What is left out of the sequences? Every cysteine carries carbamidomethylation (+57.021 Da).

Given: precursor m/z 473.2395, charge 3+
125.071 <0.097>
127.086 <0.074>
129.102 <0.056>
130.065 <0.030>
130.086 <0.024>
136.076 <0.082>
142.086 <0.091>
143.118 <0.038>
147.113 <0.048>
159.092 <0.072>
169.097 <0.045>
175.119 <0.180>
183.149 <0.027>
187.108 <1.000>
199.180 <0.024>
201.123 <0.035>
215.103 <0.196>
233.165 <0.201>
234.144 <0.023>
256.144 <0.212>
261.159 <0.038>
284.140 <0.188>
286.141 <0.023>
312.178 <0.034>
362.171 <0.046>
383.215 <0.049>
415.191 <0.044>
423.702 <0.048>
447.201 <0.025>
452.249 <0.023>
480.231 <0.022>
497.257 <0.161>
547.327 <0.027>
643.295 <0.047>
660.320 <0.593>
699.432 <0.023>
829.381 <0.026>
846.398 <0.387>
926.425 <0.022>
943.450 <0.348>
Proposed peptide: DVFLPWYNAHR (confidence 0.99)
PTMs: none
Formula: C68H92N18O16
Theoretical neutral mass: 1416.6939 Da
Precursor mass error: +2.0 ppm
Cleavages seen: 9 of 10
Residues whose order the peaks leave open: D1-V2
Fragment ions:
| m/z | ion |
|---|---|
| 187.11 | a2 |
| 660.32 | y5 |
| 846.40 | y6 |
| 943.45 | y7 |
| 256.14 | internal PW-CO |
| 233.17 | internal FL-CO |
| 215.10 | b2 |
| 284.14 | internal PW |
| 175.12 | y1 |
| 497.26 | y4 |
| 136.08 | immonium Y |
| 159.09 | immonium W |
| 383.22 | y3 |
| 423.70 | y6²⁺ |
| 643.30 | y5-NH3 |
| 362.17 | b3 |
| 415.19 | y6-NH3²⁺ |
| 261.16 | internal FL |
| 312.18 | y2 |
| 829.38 | y6-NH3 |
| 447.20 | internal PWY |
| 926.43 | y7-NH3 |
| 480.23 | y4-NH3 |

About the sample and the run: Enzyme used for proteolysis: trypsin. Acquired on Orbitrap Fusion Lumos.